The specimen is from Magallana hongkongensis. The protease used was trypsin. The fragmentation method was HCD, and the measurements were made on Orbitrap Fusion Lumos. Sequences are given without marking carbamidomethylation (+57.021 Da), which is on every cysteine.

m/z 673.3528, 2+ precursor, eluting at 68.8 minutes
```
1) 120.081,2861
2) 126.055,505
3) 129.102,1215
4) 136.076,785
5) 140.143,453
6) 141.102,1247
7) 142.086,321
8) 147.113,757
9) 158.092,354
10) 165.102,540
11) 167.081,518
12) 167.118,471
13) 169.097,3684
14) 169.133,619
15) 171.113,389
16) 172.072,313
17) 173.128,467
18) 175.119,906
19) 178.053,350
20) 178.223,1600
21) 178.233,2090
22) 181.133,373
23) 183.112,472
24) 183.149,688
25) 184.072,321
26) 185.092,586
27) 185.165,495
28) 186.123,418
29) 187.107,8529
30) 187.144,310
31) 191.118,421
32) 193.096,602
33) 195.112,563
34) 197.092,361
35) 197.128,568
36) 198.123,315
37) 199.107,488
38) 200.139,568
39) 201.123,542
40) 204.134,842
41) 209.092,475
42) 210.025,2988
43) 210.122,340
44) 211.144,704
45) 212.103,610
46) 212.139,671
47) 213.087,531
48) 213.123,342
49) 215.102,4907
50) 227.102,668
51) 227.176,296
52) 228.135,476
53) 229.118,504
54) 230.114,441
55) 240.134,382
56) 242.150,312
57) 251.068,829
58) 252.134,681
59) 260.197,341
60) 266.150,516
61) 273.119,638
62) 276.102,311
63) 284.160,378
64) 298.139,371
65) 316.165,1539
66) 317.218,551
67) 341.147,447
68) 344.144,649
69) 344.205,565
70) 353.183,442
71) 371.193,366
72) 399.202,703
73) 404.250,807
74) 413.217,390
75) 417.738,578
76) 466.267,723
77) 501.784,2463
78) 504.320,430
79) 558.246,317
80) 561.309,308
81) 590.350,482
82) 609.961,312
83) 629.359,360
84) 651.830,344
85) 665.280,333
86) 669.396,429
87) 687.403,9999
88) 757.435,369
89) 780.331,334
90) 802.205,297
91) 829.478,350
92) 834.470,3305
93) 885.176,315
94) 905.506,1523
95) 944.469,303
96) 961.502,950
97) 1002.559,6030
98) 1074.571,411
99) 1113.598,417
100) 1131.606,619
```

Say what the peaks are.
ion	m/z
immonium F	120.081
y1-H2O	129.102
internal PA-CO	141.102
y1	147.113
internal PS-H2O	167.081
internal PA	169.097
internal IG	171.113
internal SI-CO	173.128
internal SI-H2O	183.112
internal PS	185.092
y2-H2O	186.123
a2	187.107
b2-H2O	197.092
internal EP-CO	199.107
internal SI	201.123
y2	204.134
internal EP-H2O	209.092
b2	215.102
internal EP	227.102
internal VE	229.118
internal PSV-H2O	266.150
internal PSV	284.160
internal EPA	298.139
internal PAF	316.165
y3	317.218
b3	344.144
y7²⁺	344.205
internal PSVS	371.193
y4	404.250
internal PAFP	413.217
y8²⁺	417.738
y10²⁺	501.784
y6	590.350
y7-H2O	669.396
y7	687.403
y8	834.470
y9	905.506
y10	1002.559
y11-H2O	1113.598
y11	1131.606

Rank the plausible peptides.
DVEPAFPSVSIGK
ID confidence: almost certain

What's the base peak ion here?
The peak at m/z 687.403 is the ion y7, which here means the last 7 residues (PSVSIGK), charge 1+.

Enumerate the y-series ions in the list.
y1, y2, y3, y4, y6, y7, y8, y9, y10 and y11.

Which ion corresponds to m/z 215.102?
m/z 215.102 corresponds to b2, i.e. the first 2 residues (DV), charge 1+.